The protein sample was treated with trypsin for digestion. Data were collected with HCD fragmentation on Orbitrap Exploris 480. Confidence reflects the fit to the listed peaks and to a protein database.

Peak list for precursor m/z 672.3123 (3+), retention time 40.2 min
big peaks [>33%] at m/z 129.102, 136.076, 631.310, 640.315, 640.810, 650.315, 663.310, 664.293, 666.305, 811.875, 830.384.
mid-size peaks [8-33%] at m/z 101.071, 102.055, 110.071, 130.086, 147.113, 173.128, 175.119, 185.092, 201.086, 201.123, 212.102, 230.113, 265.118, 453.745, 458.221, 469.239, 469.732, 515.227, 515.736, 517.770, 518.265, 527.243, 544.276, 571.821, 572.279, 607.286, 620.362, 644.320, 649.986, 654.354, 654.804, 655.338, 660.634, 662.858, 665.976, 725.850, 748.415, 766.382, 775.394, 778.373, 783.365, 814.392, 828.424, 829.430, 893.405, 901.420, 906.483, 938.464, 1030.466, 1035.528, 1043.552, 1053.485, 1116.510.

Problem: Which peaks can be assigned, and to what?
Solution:
175.12 → y1
748.42 → y6
906.48 → y8
453.75 → y8^2+
1035.53 → y9
518.27 → y9^2+
725.85 → y13^2+
783.37 → y14^2+
811.88 → y15^2+
893.41 → y16^2+
230.11 → b2
212.10 → b2-H2O
101.07 → a1
666.31 → parent-H2O^3+
102.06 → Imm-E
136.08 → Imm-Y

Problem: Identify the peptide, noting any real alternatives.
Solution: QTYGN[Deamidated]GETQEGTQSMVKR
Confidence in the match: secure

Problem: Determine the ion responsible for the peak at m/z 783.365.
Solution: m/z 783.365 is assigned as y14^2+, that is, the last 14 residues (NGETQEGTQSMVKR), charge 2+.